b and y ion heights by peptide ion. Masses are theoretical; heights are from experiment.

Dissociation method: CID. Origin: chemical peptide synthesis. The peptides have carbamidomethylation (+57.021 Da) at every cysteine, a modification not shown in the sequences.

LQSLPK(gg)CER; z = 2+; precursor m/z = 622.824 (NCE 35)
803.383,100.0(y5)  1003.499,59.0(y7)  242.150,22.0(b2)  502.253,19.0(y7^2+)  916.467,13.0(y6)
329.182,12.0(b3)  566.282,12.0(y8^2+)  402.195,11.0(y5^2+)  442.266,8.0(b4)  464.192,6.0(y3)
535.769,4.0(b8^2+)  539.319,4.0(b5)  353.669,3.0(y4^2+)  458.737,3.0(y6^2+)  706.330,3.0(y4)
781.457,2.0(b6)  941.487,2.0(b7)  471.247,1.0(b7^2+)  1070.530,1.0(b8)

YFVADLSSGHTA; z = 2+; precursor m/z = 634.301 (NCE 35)
957.464,100.0(y10)  858.395,94.0(y9)  796.388,73.0(b7)  311.139,55.0(b2)  559.247,50.0(y6)
787.358,48.0(y8)  410.207,29.0(b3)  709.356,26.0(b6)  472.215,25.0(y5)  672.331,24.0(y7)
589.777,18.0(b11^2+)  596.271,17.0(b5)  481.245,14.0(b4)  479.235,9.0(y10^2+)  385.183,8.0(y4)
940.441,7.0(b9)  1077.500,7.0(b10)  883.420,6.0(b8)  328.162,3.0(y3)  539.254,3.0(b10^2+)
552.770,3.0(y11^2+)  1104.532,3.0(y11)

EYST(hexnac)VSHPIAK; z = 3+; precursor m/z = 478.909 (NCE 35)
571.806,100.0(y9^2+)  428.287,34.0(y4)  528.290,32.0(y8^2+)  652.378,32.0(y6)  293.113,20.0(b2)
751.446,18.0(y7)  376.227,17.0(y7^2+)  326.692,12.0(y6^2+)  653.338,11.0(y10^2+)  565.346,7.0(y5)
380.145,2.0(b3)  552.746,2.0(b8^2+)  218.150,1.0(y2)  283.176,1.0(y5^2+)  504.219,1.0(b7^2+)
644.806,1.0(b10^2+)

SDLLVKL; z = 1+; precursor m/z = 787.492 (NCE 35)
656.398,100.0(b6)  528.303,99.0(b5)  429.234,71.0(b4)  585.433,63.0(y5)  316.150,44.0(b3)
260.197,28.0(y2)  359.265,17.0(y3)  472.349,11.0(y4)  700.460,2.0(y6)

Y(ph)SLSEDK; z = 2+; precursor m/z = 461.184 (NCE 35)
478.214,100.0(y4)  591.298,66.0(y5)  331.069,31.0(b2)  262.140,22.0(y2)  391.182,22.0(y3)
444.153,15.0(b3)  531.185,12.0(b4)  678.330,11.0(y6)  775.255,9.0(b6)  660.228,8.0(b5)
147.113,4.0(y1)

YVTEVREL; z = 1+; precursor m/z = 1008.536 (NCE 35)
516.314,100.0(y4)  748.399,57.0(b6)  877.441,37.0(b7)  493.229,12.0(b4)  417.246,7.0(y3)
592.298,7.0(b5)  746.404,6.0(y6)  645.357,4.0(y5)  364.187,3.0(b3)  845.473,3.0(y7)

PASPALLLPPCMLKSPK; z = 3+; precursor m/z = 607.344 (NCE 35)
529.280,100.0(y9^2+)  826.467,83.0(y15^2+)  782.951,60.0(y14^2+)  1057.553,33.0(y9)  861.986,27.0(y16^2+)
650.387,19.0(b7)  763.471,16.0(b8)  585.822,15.0(y10^2+)  698.906,14.0(y12^2+)  537.303,11.0(b6)
642.364,9.0(y11^2+)  745.417,8.0(b14^2+)  256.129,7.0(b3)  960.501,7.0(y8)  734.425,6.0(y13^2+)
572.377,5.0(y5)  837.460,4.0(b16^2+)  863.448,4.0(y7)  331.198,3.0(y3)  424.219,3.0(b5)
480.754,3.0(y8^2+)  703.417,3.0(y6)  788.933,3.0(b15^2+)  459.293,2.0(y4)  1117.607,2.0(b11)
1170.637,2.0(y10)  244.166,1.0(y2)